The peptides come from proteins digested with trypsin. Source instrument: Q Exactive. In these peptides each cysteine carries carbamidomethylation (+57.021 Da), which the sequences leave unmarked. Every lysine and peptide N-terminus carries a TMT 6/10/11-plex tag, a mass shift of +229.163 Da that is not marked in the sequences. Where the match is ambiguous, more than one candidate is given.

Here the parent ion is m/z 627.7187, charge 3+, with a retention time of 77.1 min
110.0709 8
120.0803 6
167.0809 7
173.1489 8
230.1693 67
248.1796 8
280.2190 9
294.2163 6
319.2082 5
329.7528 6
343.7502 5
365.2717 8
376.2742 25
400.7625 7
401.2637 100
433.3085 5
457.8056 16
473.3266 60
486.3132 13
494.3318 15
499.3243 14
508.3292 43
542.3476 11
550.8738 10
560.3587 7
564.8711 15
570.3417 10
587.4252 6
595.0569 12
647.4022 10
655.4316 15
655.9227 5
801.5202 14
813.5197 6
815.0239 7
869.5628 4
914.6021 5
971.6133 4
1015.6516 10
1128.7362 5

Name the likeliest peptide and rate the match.
KVDLTLLS(ph)PK
P(correct): 99%

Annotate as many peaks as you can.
{"401.2637": "b3(2+)", "230.1693": "intact tag", "473.3266": "y2", "508.3292": "b5(2+)", "376.2742": "y1", "457.8056": "b4(2+)", "564.8711": "b6(2+)", "655.4316": "y4-H3PO4", "499.3243": "b5-H2O(2+)", "801.5202": "b3", "595.0569": "p-H3PO4(3+)", "542.3476": "y3-H3PO4", "1015.6516": "b5", "587.4252": "b1", "294.2163": "b1(2+)", "914.6021": "b4", "655.9227": "b8-H3PO4(2+)", "343.7502": "b2(2+)", "1128.7362": "b6", "869.5628": "y6-H3PO4"}

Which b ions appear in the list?
b1, b2, b3, b4, b5 and b6.

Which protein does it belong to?
Isoform 4 of Microtubule-associated protein 4 (MAP4, P27816-4), residues 262 to 271.